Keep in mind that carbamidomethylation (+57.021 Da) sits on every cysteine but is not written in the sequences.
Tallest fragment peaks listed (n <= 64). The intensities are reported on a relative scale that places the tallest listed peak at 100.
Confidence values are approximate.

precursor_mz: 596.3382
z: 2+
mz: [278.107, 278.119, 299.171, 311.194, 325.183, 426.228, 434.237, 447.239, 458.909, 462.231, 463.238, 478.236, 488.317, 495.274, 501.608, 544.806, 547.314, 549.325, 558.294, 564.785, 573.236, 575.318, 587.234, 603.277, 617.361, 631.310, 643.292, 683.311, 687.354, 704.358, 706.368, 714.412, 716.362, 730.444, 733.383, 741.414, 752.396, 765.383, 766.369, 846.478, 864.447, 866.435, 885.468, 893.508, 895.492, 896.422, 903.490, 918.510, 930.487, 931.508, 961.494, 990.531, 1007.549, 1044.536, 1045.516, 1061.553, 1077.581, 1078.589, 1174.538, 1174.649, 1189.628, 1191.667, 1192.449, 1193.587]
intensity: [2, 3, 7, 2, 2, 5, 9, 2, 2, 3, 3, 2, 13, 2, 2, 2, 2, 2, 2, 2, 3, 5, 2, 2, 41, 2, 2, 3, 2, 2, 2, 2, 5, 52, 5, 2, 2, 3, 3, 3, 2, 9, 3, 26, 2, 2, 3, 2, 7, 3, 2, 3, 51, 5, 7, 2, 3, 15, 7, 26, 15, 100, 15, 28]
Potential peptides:
#1 LANYLEK[+86.0368]VR (confidence 0.90)
Molecular formula: C54H90N14O16
Explained intensity: 61%
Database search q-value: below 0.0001
Neutral mass: 1190.662 Da
Identified fragments: {"b3": 299.171, "a4": 434.237, "b4": 462.231, "y3": 488.317, "y7-H2O++": 495.274, "b5-NH3": 558.294, "b5": 575.318, "y4": 617.361, "b6": 704.358, "y5": 730.444, "y6": 893.508, "y7-NH3": 990.531, "y7": 1007.549, "y8-NH3": 1061.553, "y8": 1078.589, "precursor": 1191.667}

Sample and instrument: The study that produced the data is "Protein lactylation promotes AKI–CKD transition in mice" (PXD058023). Taxonomy: Mus musculus. Sample details: material: kidney. Proteolytic enzyme: trypsin. Instrument for these spectra: timsTOF Pro. Fragments with a clear isotope pattern were recalculated as singly charged ions.